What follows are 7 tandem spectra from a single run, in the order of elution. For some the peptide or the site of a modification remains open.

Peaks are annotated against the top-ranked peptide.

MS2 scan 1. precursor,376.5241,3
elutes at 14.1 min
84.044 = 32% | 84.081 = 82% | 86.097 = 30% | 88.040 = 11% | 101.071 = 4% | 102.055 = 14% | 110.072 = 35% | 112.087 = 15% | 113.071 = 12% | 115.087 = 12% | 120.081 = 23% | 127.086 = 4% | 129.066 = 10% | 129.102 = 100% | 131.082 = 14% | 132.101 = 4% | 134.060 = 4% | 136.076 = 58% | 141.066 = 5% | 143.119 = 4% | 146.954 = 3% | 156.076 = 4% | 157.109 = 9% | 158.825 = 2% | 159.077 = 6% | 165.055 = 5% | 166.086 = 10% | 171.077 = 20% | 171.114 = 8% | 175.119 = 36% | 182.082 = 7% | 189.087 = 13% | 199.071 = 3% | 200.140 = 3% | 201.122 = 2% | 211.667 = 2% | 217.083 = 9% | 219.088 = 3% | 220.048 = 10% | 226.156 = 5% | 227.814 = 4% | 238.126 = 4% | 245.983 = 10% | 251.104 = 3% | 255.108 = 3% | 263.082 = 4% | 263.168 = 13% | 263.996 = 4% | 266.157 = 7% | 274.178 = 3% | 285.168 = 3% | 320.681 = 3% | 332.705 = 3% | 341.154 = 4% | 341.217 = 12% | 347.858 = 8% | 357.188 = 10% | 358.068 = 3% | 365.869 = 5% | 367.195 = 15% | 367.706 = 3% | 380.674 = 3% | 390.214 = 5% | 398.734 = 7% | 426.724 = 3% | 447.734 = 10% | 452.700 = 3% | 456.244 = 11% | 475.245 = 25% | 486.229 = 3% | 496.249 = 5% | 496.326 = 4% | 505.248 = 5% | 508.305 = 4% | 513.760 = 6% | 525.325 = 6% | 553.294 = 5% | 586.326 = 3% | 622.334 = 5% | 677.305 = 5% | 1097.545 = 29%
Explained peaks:
m/z 175.119: y1
m/z 525.325: y4
m/z 263.168: y4^2+
m/z 341.217: y5^2+
m/z 398.734: y6^2+
m/z 266.157: y6^3+
m/z 456.244: y7^2+
m/z 513.760: y8^2+
m/z 217.083: b2
m/z 157.109: y1-H2O
m/z 508.305: y4-NH3
m/z 332.705: y5-NH3^2+
m/z 390.214: y6-NH3^2+
m/z 447.734: y7-NH3^2+
m/z 505.248: y8-NH3^2+
m/z 199.071: b2-H2O
m/z 189.087: a2
m/z 88.040: imm. D
m/z 112.087: imm. R-NH3
ID: TDDDRPPRR - almost certain
Molecular formula: C44H74N18O17
Error: +2.2 ppm
Explained intensity: 21%
Observed mass: 1126.550 Da

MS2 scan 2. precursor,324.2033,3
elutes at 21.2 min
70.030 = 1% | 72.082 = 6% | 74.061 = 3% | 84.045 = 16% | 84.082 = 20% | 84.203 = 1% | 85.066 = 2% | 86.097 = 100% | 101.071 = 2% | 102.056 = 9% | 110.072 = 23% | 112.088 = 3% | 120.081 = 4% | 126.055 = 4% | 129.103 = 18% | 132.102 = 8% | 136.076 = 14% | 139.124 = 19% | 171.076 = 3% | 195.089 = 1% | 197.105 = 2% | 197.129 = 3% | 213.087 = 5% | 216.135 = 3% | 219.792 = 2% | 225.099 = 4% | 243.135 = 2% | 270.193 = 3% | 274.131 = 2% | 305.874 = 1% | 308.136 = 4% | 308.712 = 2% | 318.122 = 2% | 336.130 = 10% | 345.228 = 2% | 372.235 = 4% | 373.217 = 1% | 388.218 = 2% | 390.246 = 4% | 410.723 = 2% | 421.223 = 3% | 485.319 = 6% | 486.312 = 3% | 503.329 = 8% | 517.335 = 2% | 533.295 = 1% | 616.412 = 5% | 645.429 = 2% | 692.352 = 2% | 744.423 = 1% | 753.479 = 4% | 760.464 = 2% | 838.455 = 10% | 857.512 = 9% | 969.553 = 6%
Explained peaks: no assignments
ID: no reliable match
Observed mass: 969.588 Da

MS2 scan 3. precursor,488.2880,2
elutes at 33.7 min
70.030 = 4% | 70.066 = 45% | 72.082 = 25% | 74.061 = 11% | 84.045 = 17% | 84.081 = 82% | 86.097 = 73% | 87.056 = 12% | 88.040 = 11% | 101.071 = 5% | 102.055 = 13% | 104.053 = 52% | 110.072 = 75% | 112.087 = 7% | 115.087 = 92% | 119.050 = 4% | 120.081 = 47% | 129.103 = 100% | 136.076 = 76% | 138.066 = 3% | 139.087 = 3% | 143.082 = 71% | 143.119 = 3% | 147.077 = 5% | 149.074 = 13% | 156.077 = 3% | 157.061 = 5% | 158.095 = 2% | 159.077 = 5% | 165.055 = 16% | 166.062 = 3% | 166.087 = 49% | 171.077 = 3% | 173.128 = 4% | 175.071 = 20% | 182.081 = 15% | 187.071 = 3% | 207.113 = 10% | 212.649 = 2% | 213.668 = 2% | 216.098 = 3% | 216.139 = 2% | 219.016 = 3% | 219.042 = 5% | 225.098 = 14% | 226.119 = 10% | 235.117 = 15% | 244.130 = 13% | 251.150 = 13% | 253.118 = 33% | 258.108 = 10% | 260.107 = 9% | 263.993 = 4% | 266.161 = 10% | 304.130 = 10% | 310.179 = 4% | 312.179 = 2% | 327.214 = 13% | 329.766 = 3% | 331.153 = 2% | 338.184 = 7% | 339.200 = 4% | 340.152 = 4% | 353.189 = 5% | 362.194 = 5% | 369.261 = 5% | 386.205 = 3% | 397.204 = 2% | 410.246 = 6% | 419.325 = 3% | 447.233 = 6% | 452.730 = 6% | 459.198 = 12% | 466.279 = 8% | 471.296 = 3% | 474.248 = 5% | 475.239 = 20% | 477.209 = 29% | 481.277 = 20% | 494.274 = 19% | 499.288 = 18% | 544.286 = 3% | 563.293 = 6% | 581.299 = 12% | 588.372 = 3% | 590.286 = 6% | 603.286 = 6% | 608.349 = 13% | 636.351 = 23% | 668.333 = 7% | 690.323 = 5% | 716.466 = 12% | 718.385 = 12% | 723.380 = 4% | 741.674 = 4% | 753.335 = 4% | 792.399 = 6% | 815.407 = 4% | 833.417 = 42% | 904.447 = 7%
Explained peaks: no assignments
ID: unknown
Observed mass: 974.561 Da
A peptide near this m/z would explain some peaks: AADKIHSSF, 2+, precursor 488.25. Ions: b2 143.082, y1 166.087, y2 253.118, b3 258.108, y3 340.152, b4 386.205, y4 477.209, b5 499.288, y6 718.385, b7 723.380, y7 833.417, y8 904.447

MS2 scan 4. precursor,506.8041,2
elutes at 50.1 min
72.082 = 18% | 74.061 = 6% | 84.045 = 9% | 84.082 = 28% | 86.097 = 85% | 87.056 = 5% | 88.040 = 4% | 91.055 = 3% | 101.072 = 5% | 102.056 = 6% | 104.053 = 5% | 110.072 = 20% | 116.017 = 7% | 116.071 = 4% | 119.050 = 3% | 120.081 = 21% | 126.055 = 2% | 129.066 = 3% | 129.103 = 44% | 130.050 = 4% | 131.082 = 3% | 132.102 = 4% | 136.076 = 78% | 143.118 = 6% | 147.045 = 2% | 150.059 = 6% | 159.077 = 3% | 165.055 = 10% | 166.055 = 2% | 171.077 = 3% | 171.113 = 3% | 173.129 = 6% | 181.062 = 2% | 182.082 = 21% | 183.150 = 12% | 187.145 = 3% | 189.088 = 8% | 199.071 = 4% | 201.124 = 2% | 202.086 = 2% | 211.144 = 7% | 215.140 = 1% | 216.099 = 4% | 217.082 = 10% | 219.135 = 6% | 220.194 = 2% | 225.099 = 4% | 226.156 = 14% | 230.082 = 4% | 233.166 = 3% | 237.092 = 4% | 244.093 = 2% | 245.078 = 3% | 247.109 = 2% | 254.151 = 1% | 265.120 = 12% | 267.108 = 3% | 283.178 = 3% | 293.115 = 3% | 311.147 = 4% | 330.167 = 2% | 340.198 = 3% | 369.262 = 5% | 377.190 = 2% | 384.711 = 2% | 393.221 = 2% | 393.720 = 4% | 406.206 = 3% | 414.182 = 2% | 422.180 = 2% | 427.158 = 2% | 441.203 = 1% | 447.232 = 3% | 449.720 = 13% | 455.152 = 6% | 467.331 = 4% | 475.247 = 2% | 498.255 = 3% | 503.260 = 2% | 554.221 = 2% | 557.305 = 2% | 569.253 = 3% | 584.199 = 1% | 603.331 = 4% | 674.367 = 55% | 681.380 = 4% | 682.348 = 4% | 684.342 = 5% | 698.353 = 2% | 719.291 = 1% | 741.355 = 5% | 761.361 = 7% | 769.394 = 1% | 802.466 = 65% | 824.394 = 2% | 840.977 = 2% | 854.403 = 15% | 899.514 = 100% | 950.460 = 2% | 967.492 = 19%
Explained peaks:
m/z 132.102: y1
m/z 219.135: y2
m/z 447.232: y4
m/z 603.331: y5
m/z 674.367: y6
m/z 802.466: y7
m/z 899.514: y8
m/z 211.144: b2
m/z 201.124: y2-H2O
m/z 393.221: y7-NH3^2+
m/z 183.150: a2
m/z 84.082: imm. K-NH3
m/z 86.097: imm. L/I
m/z 104.053: imm. M
ID: LPKARPMSL - highly likely
Molecular formula: C45H81N13O11S
Error: +3.7 ppm
Explained intensity: 41%
Observed mass: 1011.594 Da

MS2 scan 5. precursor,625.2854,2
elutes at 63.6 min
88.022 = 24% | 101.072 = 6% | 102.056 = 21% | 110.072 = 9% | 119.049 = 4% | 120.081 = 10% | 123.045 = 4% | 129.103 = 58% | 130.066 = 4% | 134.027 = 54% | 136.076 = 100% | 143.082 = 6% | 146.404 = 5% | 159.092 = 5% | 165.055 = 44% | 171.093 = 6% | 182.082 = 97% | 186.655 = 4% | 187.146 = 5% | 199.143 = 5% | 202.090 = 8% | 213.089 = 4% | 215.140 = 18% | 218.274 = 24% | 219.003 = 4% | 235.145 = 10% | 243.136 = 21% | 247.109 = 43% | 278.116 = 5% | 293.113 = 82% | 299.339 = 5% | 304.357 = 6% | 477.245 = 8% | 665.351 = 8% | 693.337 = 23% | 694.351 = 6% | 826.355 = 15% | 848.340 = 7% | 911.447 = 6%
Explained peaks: no assignments
ID: none found
Observed mass: 1248.556 Da

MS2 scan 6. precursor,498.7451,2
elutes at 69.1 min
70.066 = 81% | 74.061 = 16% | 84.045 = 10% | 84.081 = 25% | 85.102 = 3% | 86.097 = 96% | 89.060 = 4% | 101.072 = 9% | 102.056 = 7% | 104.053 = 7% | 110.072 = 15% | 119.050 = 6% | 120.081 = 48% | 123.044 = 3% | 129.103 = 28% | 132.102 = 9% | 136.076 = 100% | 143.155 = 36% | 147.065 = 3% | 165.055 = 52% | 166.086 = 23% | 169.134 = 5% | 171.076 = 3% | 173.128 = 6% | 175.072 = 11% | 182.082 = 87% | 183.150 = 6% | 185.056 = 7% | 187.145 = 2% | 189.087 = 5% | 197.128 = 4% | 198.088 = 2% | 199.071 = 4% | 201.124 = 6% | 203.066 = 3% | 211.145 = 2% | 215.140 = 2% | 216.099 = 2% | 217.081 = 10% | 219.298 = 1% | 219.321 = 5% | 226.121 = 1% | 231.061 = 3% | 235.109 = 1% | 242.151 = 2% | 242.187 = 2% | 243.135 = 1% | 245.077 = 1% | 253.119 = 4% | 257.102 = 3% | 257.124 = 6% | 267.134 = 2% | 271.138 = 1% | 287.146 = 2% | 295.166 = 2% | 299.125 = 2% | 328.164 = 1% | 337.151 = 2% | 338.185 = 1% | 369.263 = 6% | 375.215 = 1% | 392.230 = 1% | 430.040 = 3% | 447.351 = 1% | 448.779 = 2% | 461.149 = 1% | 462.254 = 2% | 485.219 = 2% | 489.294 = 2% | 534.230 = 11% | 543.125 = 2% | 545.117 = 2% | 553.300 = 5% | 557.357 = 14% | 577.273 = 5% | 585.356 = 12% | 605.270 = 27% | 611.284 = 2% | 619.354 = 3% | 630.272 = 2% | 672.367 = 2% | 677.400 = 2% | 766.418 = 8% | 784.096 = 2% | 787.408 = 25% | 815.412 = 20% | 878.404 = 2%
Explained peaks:
m/z 182.082: y1
m/z 295.166: y2
m/z 619.354: y5
m/z 766.418: y6
m/z 231.061: b2
m/z 534.230: b4
m/z 605.270: b5
m/z 815.412: b7
m/z 203.066: a2
m/z 577.273: a5
m/z 787.408: a7
m/z 183.150: PL-CO internal
m/z 211.145: PL internal
m/z 375.215: FRA internal
m/z 70.066: imm. P
m/z 86.097: imm. L/I
m/z 120.081: imm. F
m/z 136.076: imm. Y
ID: DDFRAPLY - highly likely
Molecular formula: C46H65N11O14
Error: +4.4 ppm
Explained intensity: 55%
Observed mass: 995.476 Da

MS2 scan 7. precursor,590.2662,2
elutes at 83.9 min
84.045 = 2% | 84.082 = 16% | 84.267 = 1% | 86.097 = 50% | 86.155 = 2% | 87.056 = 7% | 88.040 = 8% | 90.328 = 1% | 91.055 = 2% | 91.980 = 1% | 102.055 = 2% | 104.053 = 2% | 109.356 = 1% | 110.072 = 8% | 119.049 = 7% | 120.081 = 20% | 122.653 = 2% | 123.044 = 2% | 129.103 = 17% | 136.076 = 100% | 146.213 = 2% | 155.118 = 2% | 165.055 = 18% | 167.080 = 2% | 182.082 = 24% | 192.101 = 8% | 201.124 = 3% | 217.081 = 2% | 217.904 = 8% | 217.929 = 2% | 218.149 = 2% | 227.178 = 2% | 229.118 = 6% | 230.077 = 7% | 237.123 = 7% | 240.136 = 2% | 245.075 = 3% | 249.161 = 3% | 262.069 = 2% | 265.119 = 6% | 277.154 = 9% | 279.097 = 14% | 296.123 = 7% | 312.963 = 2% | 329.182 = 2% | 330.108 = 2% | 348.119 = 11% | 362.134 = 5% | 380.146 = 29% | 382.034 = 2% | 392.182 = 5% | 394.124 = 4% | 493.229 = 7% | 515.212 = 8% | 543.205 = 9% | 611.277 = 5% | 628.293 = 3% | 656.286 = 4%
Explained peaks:
m/z 182.082: y1
m/z 296.123: y2
m/z 265.119: b2
m/z 380.146: b3
m/z 543.205: b4
m/z 656.286: b5
m/z 279.097: y2-NH3
m/z 394.124: y3-NH3
m/z 362.134: b3-H2O
m/z 237.123: a2
m/z 515.212: a4
m/z 201.124: LD-CO internal
m/z 217.081: TD internal
m/z 227.178: LL internal
m/z 229.118: LD internal
m/z 230.077: DN internal
m/z 249.161: YL-CO internal
m/z 277.154: YL internal
m/z 392.182: DYL internal
m/z 493.229: TDYL internal
m/z 86.097: imm. L/I
m/z 87.056: imm. N
m/z 88.040: imm. D
m/z 136.076: imm. Y
ID: YTDYLLDNY - highly likely
Molecular formula: C55H74N10O19
Error: +4.0 ppm
Explained intensity: 67%
Observed mass: 1178.518 Da

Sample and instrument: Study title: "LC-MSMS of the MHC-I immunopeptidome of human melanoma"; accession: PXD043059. Organism of origin: Homo sapiens. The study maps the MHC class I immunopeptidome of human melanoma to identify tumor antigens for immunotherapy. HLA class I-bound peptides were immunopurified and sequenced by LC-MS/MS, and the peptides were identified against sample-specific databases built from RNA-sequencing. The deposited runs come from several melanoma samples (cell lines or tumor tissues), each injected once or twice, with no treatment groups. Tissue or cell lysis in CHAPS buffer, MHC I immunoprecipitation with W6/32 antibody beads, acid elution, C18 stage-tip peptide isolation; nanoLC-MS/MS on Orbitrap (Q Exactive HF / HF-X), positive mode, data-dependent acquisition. Recorded for this sample: extract: MHC class I immunoprecipitated peptides. The peptides were measured without protease digestion.